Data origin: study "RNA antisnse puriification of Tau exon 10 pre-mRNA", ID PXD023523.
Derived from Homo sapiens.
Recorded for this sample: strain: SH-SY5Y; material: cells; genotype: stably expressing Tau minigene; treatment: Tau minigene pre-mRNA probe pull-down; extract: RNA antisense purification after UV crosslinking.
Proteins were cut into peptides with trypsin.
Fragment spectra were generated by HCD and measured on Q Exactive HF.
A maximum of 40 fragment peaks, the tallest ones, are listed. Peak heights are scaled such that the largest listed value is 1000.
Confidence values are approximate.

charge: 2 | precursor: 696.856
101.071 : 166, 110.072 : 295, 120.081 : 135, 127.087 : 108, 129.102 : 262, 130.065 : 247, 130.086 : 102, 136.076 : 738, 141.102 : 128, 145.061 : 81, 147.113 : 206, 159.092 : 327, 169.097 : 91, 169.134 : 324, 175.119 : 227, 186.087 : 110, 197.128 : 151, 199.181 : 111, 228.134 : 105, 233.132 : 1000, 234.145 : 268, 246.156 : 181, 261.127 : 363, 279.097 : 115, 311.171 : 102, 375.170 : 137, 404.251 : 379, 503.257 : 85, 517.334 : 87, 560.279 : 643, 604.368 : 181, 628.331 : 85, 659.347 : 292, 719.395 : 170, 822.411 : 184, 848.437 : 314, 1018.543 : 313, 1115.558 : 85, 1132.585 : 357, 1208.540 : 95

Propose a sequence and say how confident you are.
1. M(+15.99)LNGLEDSIGLSK, secure

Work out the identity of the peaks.
147.113 [y1] | 234.145 [y2] | 404.251 [y4] | 517.334 [y5] | 604.368 [y6] | 719.395 [y7] | 848.437 [y8] | 1018.543 [y10] | 1132.585 [y11] | 261.127 [b2] | 375.170 [b3] | 129.102 [y1-H2O] | 130.086 [y1-NH3] | 1115.558 [y11-NH3] | 197.128 [b2-CH4SO] | 311.171 [b3-CH4SO] | 233.132 [a2] | 228.134 [internal-LN]

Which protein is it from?
Leucine-rich PPR motif-containing protein, mitochondrial (LRPPRC, P42704), residues 1164 to 1176.

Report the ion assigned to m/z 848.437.
m/z 848.437 is labelled y8, which refers to the last 8 residues (EDSIGLSK), charge 1+.

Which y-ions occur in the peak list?
y1, y2, y4, y5, y6, y7, y8, y10 and y11.

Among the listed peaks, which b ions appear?
b2 and b3.